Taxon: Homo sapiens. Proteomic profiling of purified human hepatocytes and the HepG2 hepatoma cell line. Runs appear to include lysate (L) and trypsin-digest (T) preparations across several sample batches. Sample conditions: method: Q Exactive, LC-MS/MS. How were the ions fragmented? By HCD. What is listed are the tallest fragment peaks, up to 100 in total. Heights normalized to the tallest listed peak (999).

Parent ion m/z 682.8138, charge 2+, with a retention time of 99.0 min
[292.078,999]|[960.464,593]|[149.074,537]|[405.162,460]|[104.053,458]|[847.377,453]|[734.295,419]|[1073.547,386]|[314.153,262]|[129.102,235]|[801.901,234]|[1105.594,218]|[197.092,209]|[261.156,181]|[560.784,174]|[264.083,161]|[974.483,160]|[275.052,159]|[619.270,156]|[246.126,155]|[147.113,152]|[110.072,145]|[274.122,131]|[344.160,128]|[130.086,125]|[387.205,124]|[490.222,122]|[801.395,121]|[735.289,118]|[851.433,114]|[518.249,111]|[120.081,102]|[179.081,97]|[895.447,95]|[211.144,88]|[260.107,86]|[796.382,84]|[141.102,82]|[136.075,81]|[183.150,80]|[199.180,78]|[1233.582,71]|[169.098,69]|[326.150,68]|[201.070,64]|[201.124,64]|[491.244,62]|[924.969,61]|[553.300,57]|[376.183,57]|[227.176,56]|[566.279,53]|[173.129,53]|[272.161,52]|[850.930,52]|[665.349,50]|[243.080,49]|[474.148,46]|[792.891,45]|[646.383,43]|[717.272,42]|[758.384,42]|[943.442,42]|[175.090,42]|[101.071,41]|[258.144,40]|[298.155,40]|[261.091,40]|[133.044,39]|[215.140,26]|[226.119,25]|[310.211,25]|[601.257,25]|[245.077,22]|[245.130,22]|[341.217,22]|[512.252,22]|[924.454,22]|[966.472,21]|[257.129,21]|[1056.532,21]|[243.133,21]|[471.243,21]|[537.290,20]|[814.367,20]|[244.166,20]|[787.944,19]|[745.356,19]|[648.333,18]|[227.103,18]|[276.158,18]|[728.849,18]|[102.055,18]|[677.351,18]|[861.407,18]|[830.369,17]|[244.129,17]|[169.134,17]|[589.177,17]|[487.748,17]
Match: MC(cam)ILIDENDNK (confidence 0.99)
Modifications: carbamidomethylation on C2
Theoretical neutral mass: 1363.6112 Da
Intensity explained: 54%
Organism: Homo sapiens
Observed mass: 1363.613 Da
Order not shown by the fragments: none
Assignments: {"147.11": "y1 +K", "261.16": "y2 +N", "376.18": "y3 +D", "490.22": "y4 +N", "619.27": "y5 +E", "734.30": "y6 +D", "847.38": "y7 +I", "960.46": "y8 +L", "1073.55": "y9 +I", "1233.58": "y10 +C(cam)", "292.08": "b2 +MC(cam)", "405.16": "b3 +I", "518.25": "b4 +L", "129.10": "y1-H2O", "130.09": "y1-NH3", "244.13": "y2-NH3", "601.26": "y5-H2O", "717.27": "y6-NH3", "943.44": "y8-NH3", "264.08": "a2", "199.18": "IL-CO internal", "227.18": "IL internal", "245.08": "DE internal", "246.13": "C(cam)I-CO internal", "274.12": "C(cam)I internal", "387.21": "C(cam)IL internal", "471.24": "LIDE internal", "474.15": "DEND internal", "102.06": "Imm-E", "104.05": "Imm-M", "133.04": "Imm-C(cam)"}